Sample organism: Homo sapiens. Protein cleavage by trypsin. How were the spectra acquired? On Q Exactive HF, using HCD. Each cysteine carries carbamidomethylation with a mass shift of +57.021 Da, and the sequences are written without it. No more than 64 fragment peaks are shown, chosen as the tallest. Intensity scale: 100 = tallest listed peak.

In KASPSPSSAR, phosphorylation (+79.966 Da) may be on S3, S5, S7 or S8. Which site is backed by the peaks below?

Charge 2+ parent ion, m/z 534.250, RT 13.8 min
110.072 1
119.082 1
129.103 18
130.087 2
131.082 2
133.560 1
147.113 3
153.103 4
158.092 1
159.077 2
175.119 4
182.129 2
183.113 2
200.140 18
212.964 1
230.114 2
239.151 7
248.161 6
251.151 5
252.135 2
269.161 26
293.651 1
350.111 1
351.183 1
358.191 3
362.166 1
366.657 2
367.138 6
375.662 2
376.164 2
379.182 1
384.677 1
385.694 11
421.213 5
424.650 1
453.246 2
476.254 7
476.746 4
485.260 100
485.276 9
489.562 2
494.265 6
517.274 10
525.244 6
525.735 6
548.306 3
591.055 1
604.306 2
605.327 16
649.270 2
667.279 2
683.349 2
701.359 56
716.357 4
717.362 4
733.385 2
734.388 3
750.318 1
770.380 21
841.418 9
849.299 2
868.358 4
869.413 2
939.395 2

The modification is assigned to S3: KAS(ph)PSPSSAR. Compatible with b3 at 367.138, y6 at 604.306 and y7 at 701.359: S3. Not compatible: S5. Ion evidence (b3 at 367.138, y5 at 517.274 and y7 at 701.359) fits S3, not S7. The site that agrees with b3 at 367.138, y5 at 517.274 and y7 at 701.359 is S3 and not S8.

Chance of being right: 0.99
Assigned peaks:
- 485.260: precursor-H3PO4²⁺
- 701.359: y7
- 269.161: b3-H3PO4
- 770.380: y8-H3PO4
- 200.140: b2
- 385.694: y8-H3PO4²⁺
- 517.274: y5
- 841.418: y9-H3PO4
- 525.244: precursor-H2O²⁺
- 525.735: precursor-NH3²⁺
- 367.138: b3
- 421.213: y9-H3PO4²⁺
- 175.119: y1
- 868.358: y8
- 183.113: b2-NH3
- 939.395: y9
- 159.077: SA internal
- 182.129: b2-H2O
- 604.306: y6
- 131.082: SA-CO internal
- 683.349: y7-H2O
- 453.246: b5-H3PO4
- 350.111: b3-NH3
- 293.651: y6-H2O²⁺
- 351.183: y7²⁺
- 158.092: y1-NH3